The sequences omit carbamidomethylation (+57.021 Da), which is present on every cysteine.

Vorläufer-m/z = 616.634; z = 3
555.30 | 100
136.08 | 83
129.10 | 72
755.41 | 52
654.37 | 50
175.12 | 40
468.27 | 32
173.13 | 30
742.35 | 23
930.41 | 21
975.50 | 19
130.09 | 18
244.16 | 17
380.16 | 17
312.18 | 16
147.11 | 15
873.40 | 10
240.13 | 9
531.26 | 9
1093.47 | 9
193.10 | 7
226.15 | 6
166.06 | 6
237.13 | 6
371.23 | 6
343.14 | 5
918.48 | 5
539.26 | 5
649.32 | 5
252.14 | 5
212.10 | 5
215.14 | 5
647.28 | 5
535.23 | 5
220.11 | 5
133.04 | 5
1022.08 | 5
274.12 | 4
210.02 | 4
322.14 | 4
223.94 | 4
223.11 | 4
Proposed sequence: KEICPGGMGYTVSGVHR
Match probability: 99%
Mods: only the fixed ones; Matched intensity: 67%; Bonds covered: 11 of 16; Protein's organism: Homo sapiens; Precursor neutral mass: 1846.880 Da; Order taken from the database: K1-I3, P5-G7, G14-V15
Explained peaks:
  133.04 immonium C(cam)
  136.08 immonium Y
  175.12 y1
  212.10 internal PGG
  237.13 internal VH
  240.13 b2-H2O
  274.12 internal IC
  312.18 y2
  322.14 internal GYT
  371.23 b3
  468.27 y4
  531.26 b4
  555.30 y5
  654.37 y6
  742.35 b7
  755.41 y7
  873.40 b8
  918.48 y8
  930.41 b9
  975.50 y9
  1093.47 b10

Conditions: The sample comes from Homo sapiens. Sample conditions: clinical group: rheumatoid arthritis; material: CD4+ T cells; method: LC-MS/MS Q Exactive. Method used for fragmentation: HCD.